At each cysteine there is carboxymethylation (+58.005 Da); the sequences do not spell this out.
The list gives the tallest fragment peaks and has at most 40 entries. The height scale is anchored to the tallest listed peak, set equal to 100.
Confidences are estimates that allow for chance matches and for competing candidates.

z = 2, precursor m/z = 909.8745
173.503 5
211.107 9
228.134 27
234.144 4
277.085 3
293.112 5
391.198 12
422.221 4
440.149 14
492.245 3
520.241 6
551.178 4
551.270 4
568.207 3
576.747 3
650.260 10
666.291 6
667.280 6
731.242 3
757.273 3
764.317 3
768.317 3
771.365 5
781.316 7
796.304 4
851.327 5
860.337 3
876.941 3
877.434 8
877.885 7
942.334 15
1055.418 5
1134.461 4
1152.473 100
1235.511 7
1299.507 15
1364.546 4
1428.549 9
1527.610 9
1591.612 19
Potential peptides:
#1 VQYEM[+15.9949]PLCDDESTSK (confidence 99%)
Mods: oxidation on M5; Calculated mass: 1817.7335 Da; Error: +0.5 ppm; Bond coverage: 12 of 14; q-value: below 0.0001; Measured neutral mass: 1817.734 Da; Order not shown by the fragments: S12-T13, S14-K15
Fragment assignments:
  1152.473 y10
  228.134 b2
  1591.612 y13
  942.334 y8
  1299.507 y11
  440.149 int(YEM[+15.9949])
  391.198 b3
  650.260 y11^2
  1527.610 y13-CH4SO
  211.107 b2-NH3
  1428.549 y12
  781.316 y7
  1235.511 y11-CH4SO
  667.280 b5
  520.241 b4
  666.291 y6
  1055.418 y9
  851.327 y14-H2O^2
  293.112 int(YE)
  422.221 y4
  796.304 y13^2
  1134.461 y10-H2O
  551.270 y5
  234.144 y2
  1364.546 y12-CH4SO
  764.317 b6
  576.747 y10^2
  568.207 int(QYEM[+15.9949])
  277.085 int(EM[+15.9949])
  860.337 y14^2
  492.245 a4

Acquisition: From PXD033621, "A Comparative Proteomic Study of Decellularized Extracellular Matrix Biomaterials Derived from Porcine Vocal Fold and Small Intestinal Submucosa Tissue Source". The material is from Sus scrofa. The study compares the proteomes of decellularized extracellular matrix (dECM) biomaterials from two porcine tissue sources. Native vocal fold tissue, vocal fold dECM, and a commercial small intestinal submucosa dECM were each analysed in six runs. Recorded for this sample: material: vocal fold; treatment: native (not decellularized). Proteins were proteolysed with trypsin. For these measurements the instrument was Orbitrap Fusion.